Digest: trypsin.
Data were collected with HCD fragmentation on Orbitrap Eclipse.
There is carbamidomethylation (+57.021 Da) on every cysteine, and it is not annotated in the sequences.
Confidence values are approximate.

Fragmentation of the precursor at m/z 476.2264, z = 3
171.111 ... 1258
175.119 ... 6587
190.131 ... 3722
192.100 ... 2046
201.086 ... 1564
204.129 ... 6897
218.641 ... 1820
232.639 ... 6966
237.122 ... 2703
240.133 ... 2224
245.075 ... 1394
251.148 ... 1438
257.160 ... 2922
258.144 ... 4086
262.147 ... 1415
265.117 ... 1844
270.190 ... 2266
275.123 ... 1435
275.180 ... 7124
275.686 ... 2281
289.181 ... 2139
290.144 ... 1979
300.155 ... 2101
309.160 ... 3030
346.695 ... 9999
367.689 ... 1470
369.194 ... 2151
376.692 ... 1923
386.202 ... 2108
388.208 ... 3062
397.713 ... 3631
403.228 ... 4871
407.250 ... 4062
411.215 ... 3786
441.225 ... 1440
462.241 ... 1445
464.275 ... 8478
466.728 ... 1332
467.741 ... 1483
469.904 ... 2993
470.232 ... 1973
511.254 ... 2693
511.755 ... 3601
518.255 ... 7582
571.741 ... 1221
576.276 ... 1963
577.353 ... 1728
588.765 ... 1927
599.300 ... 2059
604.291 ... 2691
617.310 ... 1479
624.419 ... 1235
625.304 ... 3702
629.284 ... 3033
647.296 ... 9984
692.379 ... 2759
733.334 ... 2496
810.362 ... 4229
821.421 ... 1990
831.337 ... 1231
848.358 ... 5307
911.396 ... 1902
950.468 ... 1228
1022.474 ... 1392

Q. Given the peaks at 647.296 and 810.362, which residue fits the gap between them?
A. A gap of 163.066 fits tyrosine (Y), residue mass 163.063.

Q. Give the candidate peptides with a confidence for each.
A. {"IHHQTYEDIDR": "99%"}

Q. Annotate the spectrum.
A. y1 at 175.119, b2 at 251.148, y2 at 290.144, b5-H2O 2+ at 300.155, b5 2+ at 309.160, y3-NH3 at 386.202, b3 at 388.208, y3 at 403.228, y4 at 518.255, y9 2+ at 588.765, b5-H2O at 599.300, b5 at 617.310, y5-H2O at 629.284, y5 at 647.296, y6 at 810.362, y7 at 911.396
Further peaks fit a co-eluting peptide: RLHGLDEEAEQK [z=3] - b2 at 270.190, b3 at 407.250, b4 at 464.275, b5 at 577.353, y5 at 604.291, b6 at 692.379, y6 at 733.334, b7 at 821.421, y7 at 848.358, b8 at 950.468